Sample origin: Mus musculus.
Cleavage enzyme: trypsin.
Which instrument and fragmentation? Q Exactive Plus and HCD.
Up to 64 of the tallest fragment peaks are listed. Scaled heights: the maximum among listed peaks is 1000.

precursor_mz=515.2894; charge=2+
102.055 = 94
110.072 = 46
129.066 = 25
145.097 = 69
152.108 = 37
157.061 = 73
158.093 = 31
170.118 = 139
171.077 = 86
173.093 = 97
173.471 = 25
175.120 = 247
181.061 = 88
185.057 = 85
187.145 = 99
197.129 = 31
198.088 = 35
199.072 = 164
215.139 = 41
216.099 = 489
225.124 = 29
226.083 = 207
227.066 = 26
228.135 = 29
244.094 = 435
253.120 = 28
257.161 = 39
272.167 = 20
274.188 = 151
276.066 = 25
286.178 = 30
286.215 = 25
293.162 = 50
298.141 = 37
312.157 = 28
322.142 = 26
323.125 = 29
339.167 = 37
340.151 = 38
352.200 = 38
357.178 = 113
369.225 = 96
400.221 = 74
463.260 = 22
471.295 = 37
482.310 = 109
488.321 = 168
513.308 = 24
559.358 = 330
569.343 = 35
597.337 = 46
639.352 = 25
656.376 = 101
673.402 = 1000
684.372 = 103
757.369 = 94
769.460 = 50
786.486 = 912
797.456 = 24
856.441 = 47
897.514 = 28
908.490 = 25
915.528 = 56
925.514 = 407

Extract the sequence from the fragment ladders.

The precursor m/z of 515.2894 at charge 2+ translates to a neutral mass of 1028.564 Da.

y series, reading in from the C-terminus, initial value water plus a proton (19.018):
y1 175.120: +156.102 = R
y2 274.188: +99.068 = V
y 488.321: +214.133 = a mass that would fit L/I + T
y 559.358: +71.037 = A
y 673.402: +114.044 = N
y 786.486: +113.084 = L/I
y 915.528: +129.042 = E
Gap between the last y ion and the whole peptide (MH+): 114.04 = N

b ions read from the N-terminal end; the starting point is a proton (1.007):
b2 244.094: +243.087 = a mass that would fit D + Q, or E + N, or G + W
b3 357.178: +113.084 = L/I

Sequence with mass gaps: NELNA<214.133>VR. Read L as L or I.

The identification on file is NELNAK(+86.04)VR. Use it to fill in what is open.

- K(+86.04): calculated 214.132, observed 214.133
Calculated mass 1028.561 Da; observed 1028.564 Da.

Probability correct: 90%
Assignments:
673.402 y5+
786.486 y6+
216.099 a2+
244.094 b2+
559.358 y4+
175.120 y1+
226.083 b2-H2O+
488.321 y3+
274.188 y2+
357.178 b3+
656.376 y5-NH3+
102.055 imm. E
400.221 int(NAK(+86.04))
915.528 y7+
769.460 y6-NH3+
257.161 y2-NH3+
340.151 b3-NH3+
471.295 y3-NH3+
339.167 b3-H2O+
158.093 y1-NH3+
286.178 int(AK(+86.04))
228.135 int(LN)
897.514 y7-H2O+
227.066 b2-NH3+
513.308 int(LNAK(+86.04))